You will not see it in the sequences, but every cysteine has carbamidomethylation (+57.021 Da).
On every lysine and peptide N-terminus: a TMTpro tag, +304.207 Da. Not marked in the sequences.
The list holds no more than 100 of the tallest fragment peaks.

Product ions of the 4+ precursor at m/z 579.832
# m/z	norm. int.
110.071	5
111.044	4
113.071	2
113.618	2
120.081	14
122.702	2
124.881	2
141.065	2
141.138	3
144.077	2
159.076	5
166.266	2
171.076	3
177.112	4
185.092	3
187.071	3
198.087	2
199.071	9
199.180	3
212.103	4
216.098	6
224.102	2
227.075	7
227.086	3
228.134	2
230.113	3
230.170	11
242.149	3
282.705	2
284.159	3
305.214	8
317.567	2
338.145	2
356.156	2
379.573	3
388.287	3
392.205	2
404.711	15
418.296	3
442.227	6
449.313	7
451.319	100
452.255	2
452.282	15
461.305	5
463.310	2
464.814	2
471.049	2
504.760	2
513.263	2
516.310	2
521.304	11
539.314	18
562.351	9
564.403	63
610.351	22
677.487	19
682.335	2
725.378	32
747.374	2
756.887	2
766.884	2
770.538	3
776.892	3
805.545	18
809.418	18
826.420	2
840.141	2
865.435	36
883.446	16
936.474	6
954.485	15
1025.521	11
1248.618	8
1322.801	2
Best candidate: FSADTGAAGTTNLGALLK (99%)
Bonds covered: 12 of 17
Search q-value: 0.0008
Precursor neutral mass: 2315.299 Da
Identified fragments:
m/z 451.319: y1
m/z 564.403: y2
m/z 282.705: y2²⁺
m/z 677.487: y3
m/z 805.545: y5
m/z 452.282: b1
m/z 539.314: b2
m/z 610.351: b3
m/z 725.378: b4
m/z 826.420: b5
m/z 883.446: b6
m/z 954.485: b7
m/z 1025.521: b8
m/z 521.304: b2-H2O
m/z 865.435: b6-H2O
m/z 936.474: b7-H2O
m/z 141.065: int. SA-H2O
m/z 159.076: int. SA
m/z 187.071: int. AD
m/z 198.087: int. TN-H2O
m/z 212.103: int. TGA-H2O
m/z 216.098: int. TN
m/z 228.134: int. NL
m/z 230.113: int. TGA
m/z 242.149: int. LGA
m/z 120.081: immonium F
m/z 305.214: whole tag

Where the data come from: The peptides result from digestion with trypsin. MS/MS acquired on Orbitrap Exploris 480. Multiply charged fragments may be listed at their singly charged m/z, since the data were charge-deconvoluted.